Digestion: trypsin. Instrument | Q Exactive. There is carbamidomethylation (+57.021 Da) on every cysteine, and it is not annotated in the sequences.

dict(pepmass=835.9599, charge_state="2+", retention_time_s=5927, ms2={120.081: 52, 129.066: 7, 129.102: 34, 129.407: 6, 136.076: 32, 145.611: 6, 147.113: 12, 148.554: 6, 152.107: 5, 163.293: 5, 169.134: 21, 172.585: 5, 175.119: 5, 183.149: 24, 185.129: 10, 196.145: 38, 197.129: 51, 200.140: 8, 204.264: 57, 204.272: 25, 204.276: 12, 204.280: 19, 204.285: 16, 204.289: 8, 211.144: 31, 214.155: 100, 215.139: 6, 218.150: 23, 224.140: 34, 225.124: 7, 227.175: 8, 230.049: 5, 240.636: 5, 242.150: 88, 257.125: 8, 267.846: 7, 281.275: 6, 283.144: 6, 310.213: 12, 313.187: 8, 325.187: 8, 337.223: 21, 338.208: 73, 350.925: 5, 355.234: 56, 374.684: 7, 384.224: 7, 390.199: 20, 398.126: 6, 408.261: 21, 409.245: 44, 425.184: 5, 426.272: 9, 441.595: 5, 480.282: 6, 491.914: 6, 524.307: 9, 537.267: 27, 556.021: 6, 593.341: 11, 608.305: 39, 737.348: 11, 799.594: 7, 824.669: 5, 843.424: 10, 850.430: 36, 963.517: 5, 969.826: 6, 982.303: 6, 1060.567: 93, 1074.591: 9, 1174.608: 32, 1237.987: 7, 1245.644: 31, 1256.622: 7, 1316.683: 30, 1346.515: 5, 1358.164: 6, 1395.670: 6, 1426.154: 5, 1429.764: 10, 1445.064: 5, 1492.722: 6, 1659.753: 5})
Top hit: QLLAANPILEAFGN(deam)AK (prob. 98%)
Molecular formula: C76H123N19O23
Calculated monoisotopic mass: 1669.9039 Da
Explained intensity: 66%
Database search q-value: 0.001
Measured neutral mass: 1669.905 Da
Order not fixed by the main ion series: Q1-L2, G13-N14
Fragment matches:
m/z 120.081: Imm-F
m/z 129.102: y1-H2O
m/z 147.113: y1
m/z 183.149: int(PI-CO)
m/z 185.129: int(LA)
m/z 200.140: y2-H2O
m/z 211.144: int(PI)
m/z 214.155: a2
m/z 218.150: y2
m/z 224.140: b2-H2O
m/z 225.124: b2-NH3
m/z 227.175: int(LL)
m/z 242.150: b2
m/z 257.125: int(AAN)
m/z 325.187: int(NPI)
m/z 337.223: b3-H2O
m/z 338.208: b3-NH3
m/z 355.234: b3
m/z 390.199: y4
m/z 408.261: b4-H2O
m/z 409.245: b4-NH3
m/z 426.272: b4
m/z 480.282: b5-NH3
m/z 524.307: int(PILEA)
m/z 537.267: y5
m/z 593.341: b6-H2O
m/z 608.305: y6
m/z 737.348: y7
m/z 850.430: y8
m/z 963.517: y9
m/z 1060.567: y10
m/z 1174.608: y11
m/z 1245.644: y12
m/z 1316.683: y13
m/z 1429.764: y14